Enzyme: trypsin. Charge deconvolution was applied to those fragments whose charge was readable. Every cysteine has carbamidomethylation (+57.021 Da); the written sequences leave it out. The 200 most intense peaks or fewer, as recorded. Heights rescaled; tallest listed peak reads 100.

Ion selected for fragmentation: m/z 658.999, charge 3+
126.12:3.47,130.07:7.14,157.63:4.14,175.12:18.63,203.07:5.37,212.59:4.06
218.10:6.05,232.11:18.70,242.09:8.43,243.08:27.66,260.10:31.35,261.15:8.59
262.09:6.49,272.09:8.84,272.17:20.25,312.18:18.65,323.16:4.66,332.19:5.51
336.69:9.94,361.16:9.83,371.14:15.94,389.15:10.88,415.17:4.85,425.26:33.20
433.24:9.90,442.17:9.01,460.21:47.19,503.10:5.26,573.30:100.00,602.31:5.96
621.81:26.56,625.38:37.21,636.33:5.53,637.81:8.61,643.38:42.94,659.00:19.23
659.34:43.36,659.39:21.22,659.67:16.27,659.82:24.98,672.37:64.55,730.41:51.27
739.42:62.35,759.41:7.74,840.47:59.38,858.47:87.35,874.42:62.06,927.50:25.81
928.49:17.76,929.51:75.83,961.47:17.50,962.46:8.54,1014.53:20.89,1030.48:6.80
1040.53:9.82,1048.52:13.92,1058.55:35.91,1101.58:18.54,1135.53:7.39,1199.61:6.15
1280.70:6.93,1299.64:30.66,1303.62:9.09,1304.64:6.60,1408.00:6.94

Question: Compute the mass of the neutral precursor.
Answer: 1973.975 Da; that is (m/z − 1.00728) times 3.

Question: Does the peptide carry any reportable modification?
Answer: None.

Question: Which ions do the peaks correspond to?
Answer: 175.12 y1 | 312.18 y2 | 425.26 y3 | 625.38 y5 | 739.42 y6 | 840.47 y7 | 927.50 y8 | 1014.53 y9 | 1101.58 y10 | 1303.62 y12 | 460.21 b4 | 573.30 b5 | 672.37 b6 | 336.69 b6^2 | 759.41 b7 | 874.42 b8 | 961.47 b9 | 1135.53 b11 | 1030.48 b10-H2O | 659.00 precursor^3 | 203.07 int SD | 659.34 precursor^3+i | 659.67 precursor^3+2i

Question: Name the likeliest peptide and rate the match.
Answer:
1. RTSDLVSDSSSTNSILHR (99%)